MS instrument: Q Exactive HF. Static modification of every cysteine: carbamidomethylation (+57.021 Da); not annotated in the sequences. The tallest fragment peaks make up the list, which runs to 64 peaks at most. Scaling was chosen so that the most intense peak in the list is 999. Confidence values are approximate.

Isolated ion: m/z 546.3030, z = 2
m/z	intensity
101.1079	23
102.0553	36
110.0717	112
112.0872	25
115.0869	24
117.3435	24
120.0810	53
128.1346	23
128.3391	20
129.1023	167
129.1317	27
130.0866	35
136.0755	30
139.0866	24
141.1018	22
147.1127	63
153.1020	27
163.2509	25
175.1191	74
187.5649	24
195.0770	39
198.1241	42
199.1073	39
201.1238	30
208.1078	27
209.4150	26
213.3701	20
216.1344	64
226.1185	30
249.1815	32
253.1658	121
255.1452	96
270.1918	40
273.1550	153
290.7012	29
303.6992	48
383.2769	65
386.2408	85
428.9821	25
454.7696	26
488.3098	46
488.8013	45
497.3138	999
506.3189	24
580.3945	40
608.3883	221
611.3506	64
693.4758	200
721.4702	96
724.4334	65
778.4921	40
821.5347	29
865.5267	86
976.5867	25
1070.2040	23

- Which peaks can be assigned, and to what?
  y1 +K (147.1127), b2 +LR (270.1918), b3 +L (383.2769), b5 +PQ (608.3883), b6 +I (721.4702), b7 +G (778.4921), y1-H2O (129.1023), y1-NH3 (130.0866), y2-H3PO4 (216.1344), y3-H3PO4 (273.1550), y4-H3PO4 (386.2408), y6-H3PO4 (611.3506), y7-H3PO4 (724.4334), b2-NH3 (253.1658), a5 (580.3945), a6 (693.4758), p-H3PO4²⁺ (497.3138), internal-PQ-CO (198.1241), internal-PQ (226.1185), Imm-K (101.1079), Imm-R-NH3 (112.0872)

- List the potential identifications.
  LRLPQIGS(+79.97)K [99%]

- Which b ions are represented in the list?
  b2, b3, b5, b6 and b7.

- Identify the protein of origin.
  Ubiquitin carboxyl-terminal hydrolase 6 (USP6, P35125), residues 1207 to 1215; the same sequence is also encoded elsewhere (other genes: 1).

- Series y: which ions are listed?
  y1.

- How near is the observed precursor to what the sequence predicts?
  Against the calculated m/z of 546.3023, the error is +1.3 ppm.